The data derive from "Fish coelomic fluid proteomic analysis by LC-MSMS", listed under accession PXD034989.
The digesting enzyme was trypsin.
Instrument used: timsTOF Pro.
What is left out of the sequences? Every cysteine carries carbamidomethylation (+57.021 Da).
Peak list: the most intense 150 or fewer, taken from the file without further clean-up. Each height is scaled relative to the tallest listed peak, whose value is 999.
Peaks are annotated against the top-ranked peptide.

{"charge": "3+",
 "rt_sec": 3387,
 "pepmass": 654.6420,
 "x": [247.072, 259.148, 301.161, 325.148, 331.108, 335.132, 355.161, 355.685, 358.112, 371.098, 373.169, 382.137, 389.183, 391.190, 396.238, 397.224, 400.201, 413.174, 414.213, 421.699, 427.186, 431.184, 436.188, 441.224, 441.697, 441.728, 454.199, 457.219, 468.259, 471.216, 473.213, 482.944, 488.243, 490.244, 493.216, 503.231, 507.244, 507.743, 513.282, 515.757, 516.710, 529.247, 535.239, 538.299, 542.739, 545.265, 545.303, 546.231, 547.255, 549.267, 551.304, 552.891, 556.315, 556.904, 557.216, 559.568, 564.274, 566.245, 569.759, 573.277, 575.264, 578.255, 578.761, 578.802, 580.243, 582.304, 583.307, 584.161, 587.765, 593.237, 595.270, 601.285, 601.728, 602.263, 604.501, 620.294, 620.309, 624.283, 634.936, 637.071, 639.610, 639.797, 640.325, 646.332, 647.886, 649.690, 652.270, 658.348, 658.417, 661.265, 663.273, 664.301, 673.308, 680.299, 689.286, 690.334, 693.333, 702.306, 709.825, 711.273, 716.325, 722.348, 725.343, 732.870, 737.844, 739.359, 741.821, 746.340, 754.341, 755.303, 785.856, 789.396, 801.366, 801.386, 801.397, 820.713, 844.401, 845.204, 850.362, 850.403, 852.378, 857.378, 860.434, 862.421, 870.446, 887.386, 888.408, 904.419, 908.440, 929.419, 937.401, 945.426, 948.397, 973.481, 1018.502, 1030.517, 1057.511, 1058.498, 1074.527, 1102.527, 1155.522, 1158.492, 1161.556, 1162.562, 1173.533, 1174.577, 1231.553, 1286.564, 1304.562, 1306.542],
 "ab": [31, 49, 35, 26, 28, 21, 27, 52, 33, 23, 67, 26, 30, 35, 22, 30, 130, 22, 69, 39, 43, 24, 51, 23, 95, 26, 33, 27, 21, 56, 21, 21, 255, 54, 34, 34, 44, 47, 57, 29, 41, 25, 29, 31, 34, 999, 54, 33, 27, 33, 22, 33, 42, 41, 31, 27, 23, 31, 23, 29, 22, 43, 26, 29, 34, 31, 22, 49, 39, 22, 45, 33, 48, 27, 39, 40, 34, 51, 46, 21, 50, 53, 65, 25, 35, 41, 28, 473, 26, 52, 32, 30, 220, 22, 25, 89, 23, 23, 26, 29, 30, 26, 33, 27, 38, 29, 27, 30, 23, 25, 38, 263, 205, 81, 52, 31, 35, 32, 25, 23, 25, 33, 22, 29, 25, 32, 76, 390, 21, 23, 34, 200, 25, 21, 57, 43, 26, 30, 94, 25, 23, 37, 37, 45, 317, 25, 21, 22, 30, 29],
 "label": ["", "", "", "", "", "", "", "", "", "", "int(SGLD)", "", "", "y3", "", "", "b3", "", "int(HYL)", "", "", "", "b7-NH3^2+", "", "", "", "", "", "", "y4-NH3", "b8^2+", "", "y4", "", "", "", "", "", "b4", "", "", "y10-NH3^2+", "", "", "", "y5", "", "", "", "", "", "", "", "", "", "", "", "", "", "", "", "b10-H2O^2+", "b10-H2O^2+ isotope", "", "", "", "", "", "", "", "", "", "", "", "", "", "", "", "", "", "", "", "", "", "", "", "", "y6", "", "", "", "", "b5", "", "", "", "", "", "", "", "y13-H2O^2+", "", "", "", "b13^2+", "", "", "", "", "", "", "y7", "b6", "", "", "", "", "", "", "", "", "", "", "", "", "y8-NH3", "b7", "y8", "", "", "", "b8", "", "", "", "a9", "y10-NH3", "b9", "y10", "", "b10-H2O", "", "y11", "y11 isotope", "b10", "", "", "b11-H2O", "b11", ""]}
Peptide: VHYLCQSGLDMLGPSER
Probability: 99%
Runners-up: -
PTMs: only the fixed ones | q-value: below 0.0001 | Order not shown by the fragments: V1-Y3, S15-R17